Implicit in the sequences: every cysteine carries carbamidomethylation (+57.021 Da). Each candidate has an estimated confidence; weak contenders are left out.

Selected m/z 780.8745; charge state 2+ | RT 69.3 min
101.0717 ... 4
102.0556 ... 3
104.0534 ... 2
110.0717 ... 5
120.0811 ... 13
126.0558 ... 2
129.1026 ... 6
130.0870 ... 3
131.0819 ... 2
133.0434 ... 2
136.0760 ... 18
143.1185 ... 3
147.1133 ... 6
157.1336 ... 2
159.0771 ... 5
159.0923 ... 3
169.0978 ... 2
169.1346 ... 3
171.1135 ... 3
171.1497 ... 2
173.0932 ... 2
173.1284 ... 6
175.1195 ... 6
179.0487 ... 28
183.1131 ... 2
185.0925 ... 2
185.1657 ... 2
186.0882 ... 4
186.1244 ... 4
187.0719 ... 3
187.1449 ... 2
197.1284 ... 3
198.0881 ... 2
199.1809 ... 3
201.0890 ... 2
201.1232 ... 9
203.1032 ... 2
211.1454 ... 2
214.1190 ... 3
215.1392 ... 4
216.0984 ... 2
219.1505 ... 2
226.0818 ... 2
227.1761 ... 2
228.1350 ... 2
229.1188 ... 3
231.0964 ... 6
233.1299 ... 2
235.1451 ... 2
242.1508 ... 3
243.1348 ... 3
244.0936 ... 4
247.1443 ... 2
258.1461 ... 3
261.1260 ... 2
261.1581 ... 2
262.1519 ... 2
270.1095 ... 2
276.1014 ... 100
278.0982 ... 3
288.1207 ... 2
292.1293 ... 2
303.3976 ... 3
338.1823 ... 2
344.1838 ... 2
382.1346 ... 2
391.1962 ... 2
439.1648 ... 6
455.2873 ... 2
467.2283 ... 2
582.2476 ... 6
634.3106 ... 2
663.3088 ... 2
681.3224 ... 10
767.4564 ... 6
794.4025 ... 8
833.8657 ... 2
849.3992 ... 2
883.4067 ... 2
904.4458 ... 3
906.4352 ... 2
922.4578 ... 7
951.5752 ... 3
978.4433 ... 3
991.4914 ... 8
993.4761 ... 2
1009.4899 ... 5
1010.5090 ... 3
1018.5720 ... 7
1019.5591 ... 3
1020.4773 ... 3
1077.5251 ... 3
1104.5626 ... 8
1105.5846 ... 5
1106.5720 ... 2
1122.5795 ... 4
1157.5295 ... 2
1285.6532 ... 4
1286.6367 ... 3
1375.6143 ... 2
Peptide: TVHEDVLQSLYPC
Estimated confidence: 0.99
Modifications: only the fixed ones
Calculated monoisotopic mass: 1559.7290 Da
Mass error: +3.5 ppm
Share of listed intensity explained: 56%
Cleavages seen: 11 of 12
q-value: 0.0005
Taxon: Mus musculus
Specificity: one end was not made by the enzyme
Identified fragments: 179.05 -> y1 +C, 276.10 -> y2 +P, 439.16 -> y3 +Y, 201.12 -> b2 +TV, 338.18 -> b3 +H, 467.23 -> b4 +E, 582.25 -> b5 +D, 681.32 -> b6 +V, 794.40 -> b7 +L, 922.46 -> b8 +Q, 1009.49 -> b9 +S, 1122.58 -> b10 +L, 1285.65 -> b11 +Y, 183.11 -> b2-H2O, 663.31 -> b6-H2O, 904.45 -> b8-H2O, 991.49 -> b9-H2O, 1104.56 -> b10-H2O, 634.31 -> b11-H2O 2+, 173.13 -> a2, 198.09 -> int. QS-H2O, 216.10 -> int. QS, 233.13 -> int. YP-CO, 242.15 -> int. LQ, 261.13 -> int. YP, 382.13 -> int. HED, 101.07 -> imm. Q, 102.06 -> imm. E, 110.07 -> imm. H, 133.04 -> imm. C(cam), 136.08 -> imm. Y

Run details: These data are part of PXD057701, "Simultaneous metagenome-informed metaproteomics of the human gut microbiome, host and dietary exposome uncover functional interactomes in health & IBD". Species listed for the study: Homo sapiens and Mus musculus. Enzyme: trypsin. MS2 fragmentation method: HCD.